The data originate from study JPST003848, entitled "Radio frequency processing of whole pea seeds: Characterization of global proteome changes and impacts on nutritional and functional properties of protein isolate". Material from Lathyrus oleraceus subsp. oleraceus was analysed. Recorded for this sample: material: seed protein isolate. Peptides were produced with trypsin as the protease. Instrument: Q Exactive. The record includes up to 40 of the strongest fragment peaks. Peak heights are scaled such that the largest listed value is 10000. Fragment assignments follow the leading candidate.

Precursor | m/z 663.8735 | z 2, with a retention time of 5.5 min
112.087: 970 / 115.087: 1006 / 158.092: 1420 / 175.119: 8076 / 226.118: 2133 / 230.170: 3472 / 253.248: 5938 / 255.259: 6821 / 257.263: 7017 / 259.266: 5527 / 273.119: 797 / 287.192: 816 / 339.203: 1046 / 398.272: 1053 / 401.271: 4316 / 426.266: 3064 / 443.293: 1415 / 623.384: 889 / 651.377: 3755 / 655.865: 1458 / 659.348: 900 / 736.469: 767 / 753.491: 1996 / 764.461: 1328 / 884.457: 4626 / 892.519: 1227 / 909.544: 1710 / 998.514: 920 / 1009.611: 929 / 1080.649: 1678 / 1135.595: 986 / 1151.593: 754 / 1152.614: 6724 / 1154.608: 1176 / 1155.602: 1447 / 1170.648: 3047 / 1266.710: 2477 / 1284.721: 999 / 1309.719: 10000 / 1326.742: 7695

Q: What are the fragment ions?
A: imm. R-NH3 = 112.09, y1-NH3 = 158.09, y1 = 175.12, cleaved tag = 230.17, y2-NH3 = 273.12, b1 = 287.19, int. PQL = 339.20, b2-NH3 = 426.27, b2 = 443.29, b4-NH3 = 651.38, y5 = 659.35, b5-NH3 = 764.46, y7 = 884.46, b6-NH3 = 892.52, b6 = 909.54, parent = 1326.74

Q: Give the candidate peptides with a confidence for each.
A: (tmt)-GRPQLQQDR
Confidence: very strong, 99%

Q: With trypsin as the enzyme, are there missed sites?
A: No missed cleavages.

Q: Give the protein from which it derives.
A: Cupin type-1 domain-containing protein (KIW84_032049, A0A9D4XTC5, Pisum sativum), residues 126 to 134.

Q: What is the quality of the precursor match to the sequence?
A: The theoretical m/z is 663.8756, which gives an error of -3.2 ppm.

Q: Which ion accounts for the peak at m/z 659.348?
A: The peak at m/z 659.348 is the ion y5, which here means the last 5 residues (LQQDR), charge 1+.